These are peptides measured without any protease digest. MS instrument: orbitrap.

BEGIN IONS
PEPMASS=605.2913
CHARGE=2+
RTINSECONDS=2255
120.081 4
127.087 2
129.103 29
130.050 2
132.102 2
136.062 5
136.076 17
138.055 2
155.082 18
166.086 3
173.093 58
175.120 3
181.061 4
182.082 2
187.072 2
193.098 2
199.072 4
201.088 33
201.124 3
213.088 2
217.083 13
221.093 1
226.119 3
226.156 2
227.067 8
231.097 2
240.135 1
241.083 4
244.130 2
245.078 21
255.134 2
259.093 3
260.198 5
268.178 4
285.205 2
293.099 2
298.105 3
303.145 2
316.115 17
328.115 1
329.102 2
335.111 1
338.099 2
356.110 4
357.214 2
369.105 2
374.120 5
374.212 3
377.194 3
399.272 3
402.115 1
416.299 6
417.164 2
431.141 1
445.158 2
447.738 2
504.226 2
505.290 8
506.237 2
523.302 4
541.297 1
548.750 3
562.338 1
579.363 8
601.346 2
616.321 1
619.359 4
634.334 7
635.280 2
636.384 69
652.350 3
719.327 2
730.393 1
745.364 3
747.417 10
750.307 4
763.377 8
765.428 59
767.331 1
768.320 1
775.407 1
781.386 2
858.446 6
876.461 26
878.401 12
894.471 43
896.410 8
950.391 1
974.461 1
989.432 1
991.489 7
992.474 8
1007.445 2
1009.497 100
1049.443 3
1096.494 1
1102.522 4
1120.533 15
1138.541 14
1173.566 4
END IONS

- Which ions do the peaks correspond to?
  132.10,y1
260.20,y2
416.30,y3
579.36,y4
636.38,y5
765.43,y6
894.47,y7
447.74,y7++
1009.50,y8
1138.54,y9
201.09,b2
316.12,b3
445.16,b4
950.39,b8
399.27,y3-NH3
562.34,y4-NH3
619.36,y5-NH3
747.42,y6-H2O
374.21,y6-H2O++
876.46,y7-H2O
991.49,y8-H2O
992.47,y8-NH3
1120.53,y9-H2O
298.11,b3-H2O
173.09,a2
417.16,a4
187.07,internal EG
193.10,internal GY-CO
217.08,internal ED-CO
221.09,internal GY
227.07,internal ED-H2O
231.10,internal EE-CO
241.08,internal EE-H2O
245.08,internal ED
259.09,internal EE
285.21,internal RK
356.11,internal EDE-H2O
374.12,internal EDE
377.19,internal GYR
431.14,internal DEEG
505.29,internal GYRK
506.24,internal EGYR
136.08,imm(Y)

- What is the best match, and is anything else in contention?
  AEDEEGYRKL
Posterior probability: 99%

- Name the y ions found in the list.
  y1, y2, y3, y4, y5, y6, y7, y8 and y9.

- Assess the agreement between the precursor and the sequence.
  That is an error of +0.6 ppm, since the calculated m/z is 605.2909.

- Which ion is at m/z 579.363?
  m/z 579.363 represents y4, namely the last 4 residues (YRKL), charge 1+.